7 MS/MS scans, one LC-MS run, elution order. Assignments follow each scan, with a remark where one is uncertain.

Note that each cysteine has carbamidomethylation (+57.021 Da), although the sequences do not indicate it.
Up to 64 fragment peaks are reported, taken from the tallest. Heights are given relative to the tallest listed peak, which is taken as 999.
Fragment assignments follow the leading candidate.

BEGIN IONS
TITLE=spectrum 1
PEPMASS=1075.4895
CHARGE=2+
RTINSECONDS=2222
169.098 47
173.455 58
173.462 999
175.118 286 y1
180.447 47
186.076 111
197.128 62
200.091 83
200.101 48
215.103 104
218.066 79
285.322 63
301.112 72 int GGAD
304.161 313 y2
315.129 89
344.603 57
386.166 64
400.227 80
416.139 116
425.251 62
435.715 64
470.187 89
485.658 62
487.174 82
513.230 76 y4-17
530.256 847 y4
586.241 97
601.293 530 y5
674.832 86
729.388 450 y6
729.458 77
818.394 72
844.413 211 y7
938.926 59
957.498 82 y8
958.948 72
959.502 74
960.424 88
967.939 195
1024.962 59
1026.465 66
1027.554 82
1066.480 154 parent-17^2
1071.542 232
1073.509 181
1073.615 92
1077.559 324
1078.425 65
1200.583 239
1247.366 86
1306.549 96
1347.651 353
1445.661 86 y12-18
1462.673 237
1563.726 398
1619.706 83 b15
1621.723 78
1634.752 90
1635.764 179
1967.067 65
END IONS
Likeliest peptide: HGGADFTPFDM[Oxidation]IDKAPEER isolated at M+1 - probable
Molecular formula: C93H137N25O32S | Theoretical neutral mass: 2147.9582 Da | Neutral mass: 2148.964 Da (M+1 peak) | Order not shown by the fragments: H1-M11, P16-E17

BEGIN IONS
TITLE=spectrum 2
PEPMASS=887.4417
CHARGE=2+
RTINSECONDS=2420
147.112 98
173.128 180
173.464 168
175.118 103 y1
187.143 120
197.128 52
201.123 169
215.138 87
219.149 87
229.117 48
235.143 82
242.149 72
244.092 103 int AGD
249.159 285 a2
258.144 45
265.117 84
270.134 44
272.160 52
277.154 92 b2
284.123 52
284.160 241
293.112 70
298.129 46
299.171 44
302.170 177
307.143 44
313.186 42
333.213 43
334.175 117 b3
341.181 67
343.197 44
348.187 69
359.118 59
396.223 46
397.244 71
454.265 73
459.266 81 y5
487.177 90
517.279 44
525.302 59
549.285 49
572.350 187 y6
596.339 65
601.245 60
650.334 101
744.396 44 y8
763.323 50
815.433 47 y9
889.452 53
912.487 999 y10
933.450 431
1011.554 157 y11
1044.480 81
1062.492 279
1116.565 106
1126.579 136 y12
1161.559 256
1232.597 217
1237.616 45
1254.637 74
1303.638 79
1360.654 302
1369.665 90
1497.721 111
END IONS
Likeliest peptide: YIGPDTDVPAGDIGVGAR isolated at M+1 - secure
Molecular formula: C77H121N21O27 | Theoretical neutral mass: 1771.8741 Da | Neutral mass: 1772.869 Da (M+1 peak) | Order not shown by the fragments: Y1-I2, P4-T6, G11-D12, G14-A17

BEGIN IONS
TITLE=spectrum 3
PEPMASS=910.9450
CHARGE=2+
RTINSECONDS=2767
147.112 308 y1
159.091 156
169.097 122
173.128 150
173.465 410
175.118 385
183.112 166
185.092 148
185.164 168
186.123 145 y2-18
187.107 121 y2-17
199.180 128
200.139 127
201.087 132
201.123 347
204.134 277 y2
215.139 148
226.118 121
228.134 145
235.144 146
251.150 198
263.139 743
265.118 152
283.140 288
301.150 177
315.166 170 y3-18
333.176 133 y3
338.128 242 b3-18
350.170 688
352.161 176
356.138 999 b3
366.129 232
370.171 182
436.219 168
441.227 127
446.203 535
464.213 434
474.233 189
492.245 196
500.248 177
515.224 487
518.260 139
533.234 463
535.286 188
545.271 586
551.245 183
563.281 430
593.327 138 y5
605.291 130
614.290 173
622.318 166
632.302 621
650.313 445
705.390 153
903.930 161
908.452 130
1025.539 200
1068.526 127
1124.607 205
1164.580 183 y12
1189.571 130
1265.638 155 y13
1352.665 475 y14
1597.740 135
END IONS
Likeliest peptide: MSHISTGGGASLEFLEGK - probable
Molecular formula: C78H125N21O27S | Theoretical neutral mass: 1819.8774 Da | Neutral mass: 1819.875 Da | Order not shown by the fragments: M1-H3, G7-E13, F14-L15

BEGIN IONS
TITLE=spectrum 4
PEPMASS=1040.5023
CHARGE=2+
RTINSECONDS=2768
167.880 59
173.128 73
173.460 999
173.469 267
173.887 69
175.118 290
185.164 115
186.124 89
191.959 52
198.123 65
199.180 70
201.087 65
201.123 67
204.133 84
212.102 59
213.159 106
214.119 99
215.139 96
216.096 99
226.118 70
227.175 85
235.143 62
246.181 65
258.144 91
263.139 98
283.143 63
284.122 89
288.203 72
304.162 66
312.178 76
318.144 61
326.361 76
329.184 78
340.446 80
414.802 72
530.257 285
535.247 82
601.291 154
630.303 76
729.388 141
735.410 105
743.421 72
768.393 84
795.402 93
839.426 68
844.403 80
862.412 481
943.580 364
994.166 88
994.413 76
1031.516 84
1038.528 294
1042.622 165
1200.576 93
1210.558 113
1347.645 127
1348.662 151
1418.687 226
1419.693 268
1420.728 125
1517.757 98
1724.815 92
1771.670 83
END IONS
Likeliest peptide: unassigned
Neutral mass: 2078.990 Da

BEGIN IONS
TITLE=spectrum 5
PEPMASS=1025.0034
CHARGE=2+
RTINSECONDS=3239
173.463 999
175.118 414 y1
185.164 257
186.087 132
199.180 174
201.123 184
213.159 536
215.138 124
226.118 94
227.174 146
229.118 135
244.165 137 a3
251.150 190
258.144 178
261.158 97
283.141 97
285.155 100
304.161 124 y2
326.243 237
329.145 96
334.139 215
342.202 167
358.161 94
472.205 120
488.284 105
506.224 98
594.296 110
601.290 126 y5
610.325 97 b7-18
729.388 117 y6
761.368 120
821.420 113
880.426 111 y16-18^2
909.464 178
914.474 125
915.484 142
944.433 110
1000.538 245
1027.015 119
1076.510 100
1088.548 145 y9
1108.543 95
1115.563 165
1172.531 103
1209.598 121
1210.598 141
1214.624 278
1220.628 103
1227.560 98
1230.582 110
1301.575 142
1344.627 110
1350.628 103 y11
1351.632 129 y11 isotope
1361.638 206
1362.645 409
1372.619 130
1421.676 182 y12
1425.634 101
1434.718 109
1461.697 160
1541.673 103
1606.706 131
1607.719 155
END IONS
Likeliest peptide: LGTGEAVAFDMIDKAPEER - probable
Molecular formula: C88H141N23O31S | Theoretical neutral mass: 2047.9885 Da | Neutral mass: 2047.992 Da | Order not shown by the fragments: L1-V7, F9-D10, M11-D13, A15-E17

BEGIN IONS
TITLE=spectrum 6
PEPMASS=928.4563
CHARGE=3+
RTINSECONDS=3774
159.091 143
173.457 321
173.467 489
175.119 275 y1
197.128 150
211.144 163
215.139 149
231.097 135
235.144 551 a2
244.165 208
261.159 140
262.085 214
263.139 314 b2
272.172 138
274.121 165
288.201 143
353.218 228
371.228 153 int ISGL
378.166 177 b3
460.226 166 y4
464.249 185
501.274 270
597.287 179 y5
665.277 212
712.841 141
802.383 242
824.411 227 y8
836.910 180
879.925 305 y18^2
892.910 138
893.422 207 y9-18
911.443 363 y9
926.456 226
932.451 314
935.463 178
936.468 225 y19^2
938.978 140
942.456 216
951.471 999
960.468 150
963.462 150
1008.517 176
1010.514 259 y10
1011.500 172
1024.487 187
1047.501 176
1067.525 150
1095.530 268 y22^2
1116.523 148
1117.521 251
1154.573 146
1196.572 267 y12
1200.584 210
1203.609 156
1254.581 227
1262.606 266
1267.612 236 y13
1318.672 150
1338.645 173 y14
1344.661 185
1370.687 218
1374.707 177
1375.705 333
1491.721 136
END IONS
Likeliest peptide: VYDTNGNFISGLYAAGEVSGGLHGNNR isolated at M+1 - favoured; else VYDTN[Deamidated]GNFISGLYAAGEVSGGLHGNNR - outside chance
Neutral mass: 2782.347 Da (M+1 peak)

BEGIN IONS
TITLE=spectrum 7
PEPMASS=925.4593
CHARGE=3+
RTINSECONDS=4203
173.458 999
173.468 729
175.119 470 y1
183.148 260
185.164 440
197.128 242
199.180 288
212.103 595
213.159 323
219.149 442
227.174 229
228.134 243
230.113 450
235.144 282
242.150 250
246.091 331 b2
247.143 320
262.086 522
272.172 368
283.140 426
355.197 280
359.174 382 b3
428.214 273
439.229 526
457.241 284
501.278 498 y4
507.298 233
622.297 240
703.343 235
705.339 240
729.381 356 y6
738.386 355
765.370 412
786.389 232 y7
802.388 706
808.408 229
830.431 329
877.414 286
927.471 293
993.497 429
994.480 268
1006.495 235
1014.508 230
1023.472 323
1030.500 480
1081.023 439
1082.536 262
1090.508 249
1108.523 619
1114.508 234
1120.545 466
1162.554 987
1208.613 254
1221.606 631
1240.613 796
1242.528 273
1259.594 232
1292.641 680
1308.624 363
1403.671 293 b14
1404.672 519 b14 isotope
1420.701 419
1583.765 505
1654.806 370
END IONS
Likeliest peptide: NMITGAAQM[Oxidation]DGAILLVSAPDGPMPQTR isolated at M+3 - favoured
Neutral mass: 2773.356 Da (M+3 peak)

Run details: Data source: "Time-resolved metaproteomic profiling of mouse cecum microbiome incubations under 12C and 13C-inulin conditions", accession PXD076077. Enzyme: trypsin. Peptides were fragmented with HCD and the spectra were recorded on Orbitrap Fusion.